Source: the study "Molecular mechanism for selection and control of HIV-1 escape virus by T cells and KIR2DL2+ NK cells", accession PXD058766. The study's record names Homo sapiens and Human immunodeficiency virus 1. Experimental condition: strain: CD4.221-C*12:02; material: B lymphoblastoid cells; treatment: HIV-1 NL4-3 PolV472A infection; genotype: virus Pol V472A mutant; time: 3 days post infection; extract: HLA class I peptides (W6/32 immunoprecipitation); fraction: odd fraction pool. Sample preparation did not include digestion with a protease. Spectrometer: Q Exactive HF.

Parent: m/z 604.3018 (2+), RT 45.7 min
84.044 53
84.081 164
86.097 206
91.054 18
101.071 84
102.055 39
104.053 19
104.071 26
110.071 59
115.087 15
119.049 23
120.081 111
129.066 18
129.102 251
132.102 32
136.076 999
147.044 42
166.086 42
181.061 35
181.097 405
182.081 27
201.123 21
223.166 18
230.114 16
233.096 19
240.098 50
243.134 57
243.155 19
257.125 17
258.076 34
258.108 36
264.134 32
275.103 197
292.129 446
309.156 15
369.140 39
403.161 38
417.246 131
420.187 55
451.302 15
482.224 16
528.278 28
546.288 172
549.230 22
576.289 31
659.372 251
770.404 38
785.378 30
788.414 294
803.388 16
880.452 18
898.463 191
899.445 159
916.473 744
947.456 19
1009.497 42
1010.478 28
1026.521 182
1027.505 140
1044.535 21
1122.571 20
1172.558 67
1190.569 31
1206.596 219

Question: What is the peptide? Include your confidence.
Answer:
1. YQQELEREL, 0.99

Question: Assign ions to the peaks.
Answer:
ion	m/z
immonium Y	136.076
y7	916.473
b2	292.129
y6	788.414
y5	659.372
immonium L/I	86.097
b2-NH3	275.103
y7-H2O	898.463
y8-H2O	1026.521
y4	546.288
y7-NH3	899.445
y8-NH3	1027.505
y3	417.246
immonium Q	101.071
y2-H2O	243.134
b3	420.187
immonium E-H2O	84.044
internal QE-H2O	240.098
immonium E	102.055
y6-H2O	770.404
b3-NH3	403.161
internal QE	258.108
y1	132.102
a2	264.134
y4-H2O	528.278
b4	549.230
y8	1044.535
b7	947.456
internal QQ	257.125
internal QE-CO	230.114

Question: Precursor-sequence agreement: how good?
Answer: The calculated m/z comes out at 604.3013, for an error of +0.8 ppm.

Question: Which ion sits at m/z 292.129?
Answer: It is b2 at m/z 292.129: the first 2 residues (YQ), charge 1+.

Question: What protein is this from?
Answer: ATP synthase peripheral stalk subunit F6, mitochondrial (ATP5PF, P18859, Homo sapiens), residues 67 to 75.